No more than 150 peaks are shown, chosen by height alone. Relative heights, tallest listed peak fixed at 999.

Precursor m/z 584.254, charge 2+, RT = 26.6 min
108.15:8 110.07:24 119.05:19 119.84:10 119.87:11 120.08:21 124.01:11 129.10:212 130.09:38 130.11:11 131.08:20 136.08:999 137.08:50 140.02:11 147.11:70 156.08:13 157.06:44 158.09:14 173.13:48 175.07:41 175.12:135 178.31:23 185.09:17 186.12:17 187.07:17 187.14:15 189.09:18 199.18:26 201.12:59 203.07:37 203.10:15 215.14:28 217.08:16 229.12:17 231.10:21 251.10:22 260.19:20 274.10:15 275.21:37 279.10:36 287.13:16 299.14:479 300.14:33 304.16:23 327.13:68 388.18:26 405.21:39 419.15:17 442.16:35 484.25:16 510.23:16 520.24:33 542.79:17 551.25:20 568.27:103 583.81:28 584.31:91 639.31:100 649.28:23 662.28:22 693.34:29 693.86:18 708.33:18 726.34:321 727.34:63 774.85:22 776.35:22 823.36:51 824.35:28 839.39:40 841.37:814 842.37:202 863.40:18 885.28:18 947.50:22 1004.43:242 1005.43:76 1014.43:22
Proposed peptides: {"YYDSAYTER": "confident"}
Mods: none; Theoretical neutral mass: 1166.4880 Da; Intensity explained: 75%; Bonds covered: 8 of 8; Precursor neutral mass: 1166.493 Da
Fragment assignments:
ion	m/z
immonium Y	136.08
immonium Y 13C	137.08
y1-NH3	158.09
internal-DS-CO	175.07
y1	175.12
internal-DS	203.07
internal-TE-CO	203.10
internal-TE	231.10
internal-YD-CO	251.10
internal-DSA	274.10
internal-YD	279.10
y2-NH3	287.13
a2	299.14
a2 13C	300.14
y2	304.16
b2	327.13
y3	405.21
b3	442.16
y4-NH3	551.25
y4	568.27
y5	639.31
y6-H2O	708.33
y6	726.34
y6 13C	727.34
y7-H2O	823.36
y7-NH3	824.35
y7	841.37
y7 13C	842.37
y8	1004.43
y8 13C	1005.43

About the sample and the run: Sample details: organism: Pseudodiploria clivosa; material: coral nubbin (tissue with skeleton). Proteins were cut into peptides with trypsin. The experiment used Orbitrap Fusion Lumos as its mass spectrometer.